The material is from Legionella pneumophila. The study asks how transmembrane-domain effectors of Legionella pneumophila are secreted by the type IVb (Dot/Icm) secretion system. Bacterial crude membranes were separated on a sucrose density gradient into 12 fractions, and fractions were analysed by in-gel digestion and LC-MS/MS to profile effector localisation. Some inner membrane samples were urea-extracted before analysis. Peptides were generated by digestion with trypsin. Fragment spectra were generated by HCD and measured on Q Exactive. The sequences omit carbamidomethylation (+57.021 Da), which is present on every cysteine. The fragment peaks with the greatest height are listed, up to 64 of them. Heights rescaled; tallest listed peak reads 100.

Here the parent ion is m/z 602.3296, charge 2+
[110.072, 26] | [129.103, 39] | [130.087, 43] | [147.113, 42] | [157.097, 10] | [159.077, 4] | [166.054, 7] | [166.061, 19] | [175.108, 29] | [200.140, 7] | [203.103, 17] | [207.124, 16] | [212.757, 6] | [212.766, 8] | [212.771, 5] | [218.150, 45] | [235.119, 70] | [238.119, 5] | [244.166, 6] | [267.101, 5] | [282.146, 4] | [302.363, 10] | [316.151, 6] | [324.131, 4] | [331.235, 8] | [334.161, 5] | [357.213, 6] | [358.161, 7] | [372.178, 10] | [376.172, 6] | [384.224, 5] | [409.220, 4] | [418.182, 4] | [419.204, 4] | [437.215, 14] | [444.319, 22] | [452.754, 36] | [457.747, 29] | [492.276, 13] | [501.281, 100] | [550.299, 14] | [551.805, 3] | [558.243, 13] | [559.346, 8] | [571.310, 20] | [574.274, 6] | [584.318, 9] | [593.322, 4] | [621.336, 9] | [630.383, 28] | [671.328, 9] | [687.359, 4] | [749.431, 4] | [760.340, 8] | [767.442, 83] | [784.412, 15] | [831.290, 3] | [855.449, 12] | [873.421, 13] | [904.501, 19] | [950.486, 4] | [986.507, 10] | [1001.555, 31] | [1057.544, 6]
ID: TTPHHADLLAK (near certain, 99%)
Calculated monoisotopic mass: 1202.6408 Da; Precursor mass error: +3.2 ppm; Explained intensity: 77%; Stretches of unproven order: none
Ions assigned: y1 (147.11); y2 (218.15); y3 (331.24); y4 (444.32); y5 (559.35); y6 (630.38); y7 (767.44); y7++ (384.22); y8 (904.50); y8++ (452.75); y9 (1001.56); y9++ (501.28); y10++ (551.81); b2 (203.10); b4 (437.22); b5 (574.27); b7 (760.34); b8 (873.42); b9 (986.51); b10 (1057.54); y1-H2O (129.10); y1-NH3 (130.09); y2-H2O (200.14); y7-H2O (749.43); y9-H2O++ (492.28); b3-H2O (282.15); b4-H2O (419.20); a2 (175.11); a4 (409.22); precursor-H2O++ (593.32); internal PH-CO (207.12); internal PH (235.12); internal HAD (324.13); internal PHH (372.18); internal PHHAD (558.24); internal PHHADL (671.33); imm H (110.07)